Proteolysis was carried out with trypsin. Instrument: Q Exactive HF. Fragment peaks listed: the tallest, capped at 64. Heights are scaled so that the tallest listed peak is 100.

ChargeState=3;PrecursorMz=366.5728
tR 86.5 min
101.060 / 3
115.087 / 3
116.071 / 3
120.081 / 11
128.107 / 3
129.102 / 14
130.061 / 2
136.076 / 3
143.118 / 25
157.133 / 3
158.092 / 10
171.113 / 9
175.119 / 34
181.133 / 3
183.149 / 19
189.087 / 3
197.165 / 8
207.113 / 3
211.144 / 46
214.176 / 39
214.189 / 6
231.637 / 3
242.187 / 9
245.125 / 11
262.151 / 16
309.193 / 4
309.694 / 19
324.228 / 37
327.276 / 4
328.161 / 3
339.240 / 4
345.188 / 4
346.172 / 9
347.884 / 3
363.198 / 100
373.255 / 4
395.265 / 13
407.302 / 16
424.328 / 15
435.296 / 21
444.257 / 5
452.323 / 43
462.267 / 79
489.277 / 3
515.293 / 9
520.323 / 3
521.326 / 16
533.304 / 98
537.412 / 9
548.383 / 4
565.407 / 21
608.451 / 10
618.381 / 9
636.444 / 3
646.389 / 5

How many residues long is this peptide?
It contains 10 residues.

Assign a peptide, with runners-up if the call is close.
KLPLIAVTSR (0.99)

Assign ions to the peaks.
m/z 143.118: int. AV-CO
m/z 158.092: y1-NH3
m/z 171.113: int. AV
m/z 175.119: y1
m/z 183.149: int. LP-CO
m/z 189.087: int. TS
m/z 211.144: int. LP
m/z 214.189: a2
m/z 231.637: y4(2+)
m/z 242.187: b2
m/z 245.125: y2-NH3
m/z 262.151: y2
m/z 324.228: int. LPL
m/z 339.240: b3
m/z 345.188: y3-H2O
m/z 346.172: y3-NH3
m/z 363.198: y3
m/z 395.265: int. PLIA
m/z 424.328: a4
m/z 435.296: b4-NH3
m/z 444.257: y4-H2O
m/z 452.323: b4
m/z 462.267: y4
m/z 515.293: y5-H2O
m/z 533.304: y5
m/z 537.412: a5
m/z 548.383: b5-NH3
m/z 565.407: b5
m/z 608.451: a6
m/z 636.444: b6
m/z 646.389: y6

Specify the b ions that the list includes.
b2, b3, b4, b5 and b6.

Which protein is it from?
histidine kinase (NAMH_0362, B9L827, Nautilia profundicola), residues 788 to 797.